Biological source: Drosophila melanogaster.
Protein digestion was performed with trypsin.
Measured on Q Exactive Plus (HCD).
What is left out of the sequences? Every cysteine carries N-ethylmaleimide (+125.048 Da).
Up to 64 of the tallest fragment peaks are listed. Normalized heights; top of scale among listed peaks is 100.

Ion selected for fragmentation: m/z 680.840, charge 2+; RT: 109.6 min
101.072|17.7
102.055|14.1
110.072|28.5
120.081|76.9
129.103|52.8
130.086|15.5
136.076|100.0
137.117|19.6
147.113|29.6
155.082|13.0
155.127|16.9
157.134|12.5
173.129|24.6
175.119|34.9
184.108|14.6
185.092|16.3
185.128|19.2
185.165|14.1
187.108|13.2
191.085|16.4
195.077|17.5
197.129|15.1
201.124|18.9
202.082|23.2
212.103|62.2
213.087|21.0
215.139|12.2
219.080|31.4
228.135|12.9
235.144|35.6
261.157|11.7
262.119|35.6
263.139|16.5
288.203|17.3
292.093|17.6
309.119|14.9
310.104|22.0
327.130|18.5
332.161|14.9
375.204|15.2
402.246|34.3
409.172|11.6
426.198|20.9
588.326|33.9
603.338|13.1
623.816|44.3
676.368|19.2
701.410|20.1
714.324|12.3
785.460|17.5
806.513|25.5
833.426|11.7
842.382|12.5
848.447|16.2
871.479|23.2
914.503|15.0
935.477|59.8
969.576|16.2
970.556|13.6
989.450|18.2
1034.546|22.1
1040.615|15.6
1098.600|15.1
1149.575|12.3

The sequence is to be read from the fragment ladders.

The precursor has m/z 680.840 and charge 2+, which gives a neutral mass of 1359.665 Da.

Starting from water plus a proton (19.018), the y series reads from the C-terminus:
y1 175.119: +156.101 = R
y2 288.203: +113.084 = L/I
y3 402.246: +114.043 = N
y4 588.326: +186.080 = W
y5 701.410: +113.084 = L/I
y6 848.447: +147.037 = M(+15.99)
y7 935.477: +87.030 = S
y8 1034.546: +99.069 = V
y9 1149.575: +115.029 = D
Subtracting the last y ion from MH+: 211.10 = perhaps N + P (order unknown)

The b-ion series, read from the N-terminus, with a start of 1.007 (one proton):
b2 212.103: +211.096 = perhaps N + P (order unknown)
b3 327.130: +115.027 = D
b4 426.198: +99.068 = V

Putting the steps together: [211.096 Da]DVSM(ox)LWNLR. This is not a full sequence. L stands for leucine or isoleucine, which have the same mass.

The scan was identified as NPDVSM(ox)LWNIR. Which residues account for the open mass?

211.096 = NP (calculated 211.096)
Calculated mass 1359.661 Da; observed 1359.665 Da.

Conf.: almost certain
Annotation: 175.119: y1+; 184.108: a2+; 195.077: b2-NH3+; 212.103: b2+; 288.203: y2+; 309.119: b3-H2O+; 310.104: b3-NH3+; 327.130: b3+; 402.246: y3+; 409.172: b4-NH3+; 426.198: b4+; 588.326: y4+; 623.816: y10++; 701.410: y5+; 848.447: y6+; 871.479: y7-CH4SO+; 935.477: y7+; 1034.546: y8+; 1149.575: y9+